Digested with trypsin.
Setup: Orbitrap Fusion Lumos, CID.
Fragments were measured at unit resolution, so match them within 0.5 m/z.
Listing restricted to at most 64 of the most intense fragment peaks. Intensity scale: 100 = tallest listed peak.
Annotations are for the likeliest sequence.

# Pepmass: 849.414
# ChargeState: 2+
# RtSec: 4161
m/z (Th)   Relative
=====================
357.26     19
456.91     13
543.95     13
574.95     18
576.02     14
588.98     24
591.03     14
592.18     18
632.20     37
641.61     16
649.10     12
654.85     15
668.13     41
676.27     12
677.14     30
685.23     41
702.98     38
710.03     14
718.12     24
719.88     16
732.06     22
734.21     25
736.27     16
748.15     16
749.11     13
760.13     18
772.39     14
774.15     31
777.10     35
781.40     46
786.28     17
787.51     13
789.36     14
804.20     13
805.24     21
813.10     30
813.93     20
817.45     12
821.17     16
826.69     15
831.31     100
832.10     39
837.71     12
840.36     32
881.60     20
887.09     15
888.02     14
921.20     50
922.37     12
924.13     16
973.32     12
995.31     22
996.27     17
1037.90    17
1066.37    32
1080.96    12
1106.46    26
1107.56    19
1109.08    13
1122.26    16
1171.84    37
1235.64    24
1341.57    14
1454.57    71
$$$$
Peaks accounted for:
| m/z | ion |
|---|---|
| 357.26 | y3 |
| 632.20 | y6 |
| 702.98 | y7 |
| 774.15 | y8 |
| 921.20 | y9 |
| 1106.46 | y11 |
| 1235.64 | y12 |
| 592.18 | b5 |
| 649.10 | b6 |
| 777.10 | b7 |
| 924.13 | b8 |
| 995.31 | b9 |
| 1066.37 | b10 |
| 1341.57 | b13 |
| 1454.57 | b14 |
| 760.13 | b7-17 |
| 840.36 | precursor-18^2+ |
| 922.37 | y9 isotope |
| 996.27 | b9 isotope |
| 1107.56 | y11 isotope |
Candidates, best first:
#1 AYVEEGQFAAGSMLPK (secure)
Formula: C76H116N18O24S
Calculated monoisotopic mass: 1696.8131 Da
Explained intensity: 37%
Backbone bonds with an ion: 9 of 15
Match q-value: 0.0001
Precursor neutral mass: 1696.813 Da
Order taken from the database: A1-E4, G11-M13, P15-K16